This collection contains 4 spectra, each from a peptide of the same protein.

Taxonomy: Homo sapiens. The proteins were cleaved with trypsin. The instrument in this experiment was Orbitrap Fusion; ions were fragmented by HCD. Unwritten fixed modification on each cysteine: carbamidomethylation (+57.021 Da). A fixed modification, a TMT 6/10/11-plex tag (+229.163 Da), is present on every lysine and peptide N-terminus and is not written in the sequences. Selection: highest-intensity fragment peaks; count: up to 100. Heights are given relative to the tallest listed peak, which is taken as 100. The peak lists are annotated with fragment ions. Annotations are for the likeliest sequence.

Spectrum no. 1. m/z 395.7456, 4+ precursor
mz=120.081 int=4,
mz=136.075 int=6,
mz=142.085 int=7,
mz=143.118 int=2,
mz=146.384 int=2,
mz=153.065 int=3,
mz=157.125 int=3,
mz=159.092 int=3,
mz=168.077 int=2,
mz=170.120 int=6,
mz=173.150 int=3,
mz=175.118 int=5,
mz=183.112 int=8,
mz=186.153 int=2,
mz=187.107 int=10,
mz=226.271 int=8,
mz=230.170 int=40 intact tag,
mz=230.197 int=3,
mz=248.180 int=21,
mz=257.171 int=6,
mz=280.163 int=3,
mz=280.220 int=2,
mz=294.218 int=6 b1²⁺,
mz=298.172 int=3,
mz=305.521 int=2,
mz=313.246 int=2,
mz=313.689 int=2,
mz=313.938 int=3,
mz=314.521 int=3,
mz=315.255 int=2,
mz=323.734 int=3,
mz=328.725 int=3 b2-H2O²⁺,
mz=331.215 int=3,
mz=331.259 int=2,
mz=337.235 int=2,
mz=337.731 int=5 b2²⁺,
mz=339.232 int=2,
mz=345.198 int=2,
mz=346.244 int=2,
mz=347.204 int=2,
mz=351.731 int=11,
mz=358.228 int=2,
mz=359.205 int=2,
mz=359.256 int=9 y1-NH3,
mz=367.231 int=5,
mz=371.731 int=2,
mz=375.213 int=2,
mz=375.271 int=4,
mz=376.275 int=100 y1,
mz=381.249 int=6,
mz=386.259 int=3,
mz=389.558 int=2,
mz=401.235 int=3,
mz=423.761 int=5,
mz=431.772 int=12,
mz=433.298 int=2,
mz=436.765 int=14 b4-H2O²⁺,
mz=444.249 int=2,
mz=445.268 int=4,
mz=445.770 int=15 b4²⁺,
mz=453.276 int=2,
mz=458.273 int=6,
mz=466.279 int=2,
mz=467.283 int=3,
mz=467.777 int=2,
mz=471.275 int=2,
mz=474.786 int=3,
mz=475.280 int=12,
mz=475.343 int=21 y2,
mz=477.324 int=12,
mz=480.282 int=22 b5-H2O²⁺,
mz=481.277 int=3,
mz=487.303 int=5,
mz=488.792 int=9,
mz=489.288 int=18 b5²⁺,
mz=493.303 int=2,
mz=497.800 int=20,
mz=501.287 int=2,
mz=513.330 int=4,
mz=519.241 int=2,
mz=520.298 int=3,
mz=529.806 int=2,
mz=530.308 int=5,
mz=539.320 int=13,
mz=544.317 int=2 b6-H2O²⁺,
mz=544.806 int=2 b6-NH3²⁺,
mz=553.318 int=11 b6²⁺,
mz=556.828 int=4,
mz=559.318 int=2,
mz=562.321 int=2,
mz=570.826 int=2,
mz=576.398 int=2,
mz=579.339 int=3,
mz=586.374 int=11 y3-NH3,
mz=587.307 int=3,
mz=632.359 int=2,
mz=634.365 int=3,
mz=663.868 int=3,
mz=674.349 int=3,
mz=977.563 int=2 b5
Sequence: KSDTSQVK
Probability: 0.98
Alternative assignments: nothing close

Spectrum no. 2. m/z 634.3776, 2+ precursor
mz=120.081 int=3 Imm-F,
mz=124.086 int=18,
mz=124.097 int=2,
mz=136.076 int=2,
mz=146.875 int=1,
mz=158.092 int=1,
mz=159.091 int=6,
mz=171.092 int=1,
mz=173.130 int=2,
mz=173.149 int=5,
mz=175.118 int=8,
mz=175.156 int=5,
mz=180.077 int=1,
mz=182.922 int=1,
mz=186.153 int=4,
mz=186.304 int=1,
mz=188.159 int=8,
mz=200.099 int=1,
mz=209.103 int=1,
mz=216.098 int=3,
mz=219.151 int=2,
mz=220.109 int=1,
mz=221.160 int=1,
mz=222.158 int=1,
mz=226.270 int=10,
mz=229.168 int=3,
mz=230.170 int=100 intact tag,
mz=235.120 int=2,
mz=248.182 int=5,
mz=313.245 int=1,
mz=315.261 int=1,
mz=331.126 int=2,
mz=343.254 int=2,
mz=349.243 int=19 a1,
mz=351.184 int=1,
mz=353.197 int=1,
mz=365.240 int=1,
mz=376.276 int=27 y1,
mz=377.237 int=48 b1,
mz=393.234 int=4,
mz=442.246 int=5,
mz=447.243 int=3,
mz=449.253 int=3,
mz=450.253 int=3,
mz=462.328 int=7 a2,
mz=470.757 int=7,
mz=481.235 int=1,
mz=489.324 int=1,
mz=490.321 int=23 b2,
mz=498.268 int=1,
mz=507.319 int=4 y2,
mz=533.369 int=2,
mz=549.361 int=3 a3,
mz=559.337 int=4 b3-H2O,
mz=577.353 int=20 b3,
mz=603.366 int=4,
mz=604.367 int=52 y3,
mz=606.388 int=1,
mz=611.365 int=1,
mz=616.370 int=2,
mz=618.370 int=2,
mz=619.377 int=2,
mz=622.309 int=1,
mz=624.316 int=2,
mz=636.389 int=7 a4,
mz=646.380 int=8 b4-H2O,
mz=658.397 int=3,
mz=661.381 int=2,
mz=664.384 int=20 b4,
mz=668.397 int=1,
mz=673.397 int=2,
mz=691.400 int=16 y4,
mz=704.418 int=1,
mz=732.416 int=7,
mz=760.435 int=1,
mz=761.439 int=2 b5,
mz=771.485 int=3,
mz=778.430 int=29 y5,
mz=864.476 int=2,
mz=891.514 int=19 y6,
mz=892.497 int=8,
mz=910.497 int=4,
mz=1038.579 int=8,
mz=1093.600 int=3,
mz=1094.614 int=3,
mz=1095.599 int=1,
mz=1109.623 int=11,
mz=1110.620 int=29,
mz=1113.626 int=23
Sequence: FISSPMK
Probability: 0.98
Alternative assignments: nothing close

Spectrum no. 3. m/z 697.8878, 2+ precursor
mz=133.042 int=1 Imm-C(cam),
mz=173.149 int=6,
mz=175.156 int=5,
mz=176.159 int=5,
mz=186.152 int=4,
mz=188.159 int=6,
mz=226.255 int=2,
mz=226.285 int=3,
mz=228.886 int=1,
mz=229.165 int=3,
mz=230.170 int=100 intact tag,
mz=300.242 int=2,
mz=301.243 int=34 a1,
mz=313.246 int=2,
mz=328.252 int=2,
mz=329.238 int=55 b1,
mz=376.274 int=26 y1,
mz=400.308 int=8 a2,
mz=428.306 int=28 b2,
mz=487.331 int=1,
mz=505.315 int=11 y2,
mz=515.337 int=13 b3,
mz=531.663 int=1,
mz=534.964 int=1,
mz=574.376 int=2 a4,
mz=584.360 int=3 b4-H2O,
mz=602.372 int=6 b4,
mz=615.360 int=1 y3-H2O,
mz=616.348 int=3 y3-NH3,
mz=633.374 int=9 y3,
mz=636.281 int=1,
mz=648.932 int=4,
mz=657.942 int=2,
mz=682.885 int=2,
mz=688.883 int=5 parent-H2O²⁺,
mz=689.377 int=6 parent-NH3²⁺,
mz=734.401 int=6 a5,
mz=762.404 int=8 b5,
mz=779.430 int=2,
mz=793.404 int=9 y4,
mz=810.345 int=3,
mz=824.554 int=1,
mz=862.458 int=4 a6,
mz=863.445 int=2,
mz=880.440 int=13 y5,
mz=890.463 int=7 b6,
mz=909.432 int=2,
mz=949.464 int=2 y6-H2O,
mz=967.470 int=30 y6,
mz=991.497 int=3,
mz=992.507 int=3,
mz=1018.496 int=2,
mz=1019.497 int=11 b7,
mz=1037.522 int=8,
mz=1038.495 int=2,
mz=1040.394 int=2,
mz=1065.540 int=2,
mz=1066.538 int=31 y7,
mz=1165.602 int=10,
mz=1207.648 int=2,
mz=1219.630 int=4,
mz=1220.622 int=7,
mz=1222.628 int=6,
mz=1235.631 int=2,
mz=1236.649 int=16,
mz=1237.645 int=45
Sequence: VVSSCQEK
Probability: 0.99
Alternative assignments: nothing close

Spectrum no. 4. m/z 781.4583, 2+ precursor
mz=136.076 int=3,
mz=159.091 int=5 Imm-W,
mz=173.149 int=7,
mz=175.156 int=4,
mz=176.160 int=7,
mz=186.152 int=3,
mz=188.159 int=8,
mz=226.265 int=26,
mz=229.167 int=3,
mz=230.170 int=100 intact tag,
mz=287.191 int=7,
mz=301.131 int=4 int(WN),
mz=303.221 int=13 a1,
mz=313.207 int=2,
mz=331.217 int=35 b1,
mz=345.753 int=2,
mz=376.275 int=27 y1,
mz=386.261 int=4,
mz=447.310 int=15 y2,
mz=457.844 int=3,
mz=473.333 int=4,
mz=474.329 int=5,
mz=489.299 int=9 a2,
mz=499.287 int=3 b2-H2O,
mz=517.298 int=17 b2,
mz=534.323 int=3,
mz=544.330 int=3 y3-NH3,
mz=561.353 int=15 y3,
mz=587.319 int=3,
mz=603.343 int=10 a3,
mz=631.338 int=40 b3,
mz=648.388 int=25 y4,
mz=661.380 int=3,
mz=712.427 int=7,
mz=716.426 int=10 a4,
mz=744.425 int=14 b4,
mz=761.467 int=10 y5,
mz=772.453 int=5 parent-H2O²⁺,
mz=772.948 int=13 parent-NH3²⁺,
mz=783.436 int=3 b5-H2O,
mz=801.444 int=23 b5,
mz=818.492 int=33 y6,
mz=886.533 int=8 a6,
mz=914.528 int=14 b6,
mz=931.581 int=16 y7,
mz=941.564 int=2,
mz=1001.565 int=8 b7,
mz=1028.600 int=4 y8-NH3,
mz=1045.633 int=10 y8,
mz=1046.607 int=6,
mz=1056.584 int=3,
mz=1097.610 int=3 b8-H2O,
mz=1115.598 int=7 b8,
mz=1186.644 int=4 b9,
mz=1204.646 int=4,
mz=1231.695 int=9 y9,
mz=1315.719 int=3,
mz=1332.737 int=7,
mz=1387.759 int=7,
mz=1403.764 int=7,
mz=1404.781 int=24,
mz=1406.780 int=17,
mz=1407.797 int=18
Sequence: TWNLGLSNAK
Probability: 0.99
Alternative assignments: nothing close

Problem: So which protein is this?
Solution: Cation-independent mannose-6-phosphate receptor (IGF2R, P11717).